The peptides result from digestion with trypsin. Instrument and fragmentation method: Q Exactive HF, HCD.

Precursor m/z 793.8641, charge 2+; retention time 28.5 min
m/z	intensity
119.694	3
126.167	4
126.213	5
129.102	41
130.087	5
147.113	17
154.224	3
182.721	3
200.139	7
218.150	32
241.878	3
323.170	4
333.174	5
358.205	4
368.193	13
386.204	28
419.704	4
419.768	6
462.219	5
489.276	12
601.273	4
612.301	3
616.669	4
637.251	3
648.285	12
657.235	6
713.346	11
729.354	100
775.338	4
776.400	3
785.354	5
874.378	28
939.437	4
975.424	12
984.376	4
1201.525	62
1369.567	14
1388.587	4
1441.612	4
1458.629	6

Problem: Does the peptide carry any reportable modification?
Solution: No.

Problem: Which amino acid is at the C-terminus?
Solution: Lysine, written K.

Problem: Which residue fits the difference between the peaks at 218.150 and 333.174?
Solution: The gap comes to 115.024. The residue that fits is aspartate (D), residue mass 115.027.

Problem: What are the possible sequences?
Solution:
  KAGEPETPEGEEDAK [0.99]

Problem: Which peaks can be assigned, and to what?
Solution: 129.102 (y1-H2O); 130.087 (y1-NH3); 147.113 (y1); 200.139 (b2); 218.150 (y2); 333.174 (y3); 358.205 (a4); 368.193 (b4-H2O); 386.204 (b4); 462.219 (y4); 601.273 (y11(2+)); 612.301 (b6); 648.285 (y6); 657.235 (internal PEGEED); 713.346 (b7); 785.354 (p-NH3(2+)); 874.378 (y8); 939.437 (b9); 975.424 (y9); 1201.525 (y11); 1369.567 (b13); 1441.612 (y14-NH3); 1458.629 (y14)

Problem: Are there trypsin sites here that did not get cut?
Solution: 1 missed: after K1.

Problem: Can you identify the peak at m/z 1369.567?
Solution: The signal at m/z 1369.567 corresponds to b13, namely the first 13 residues (KAGEPETPEGEED), charge 1+.

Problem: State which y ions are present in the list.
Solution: y1, y2, y3, y4, y6, y8, y9, y11 and y14.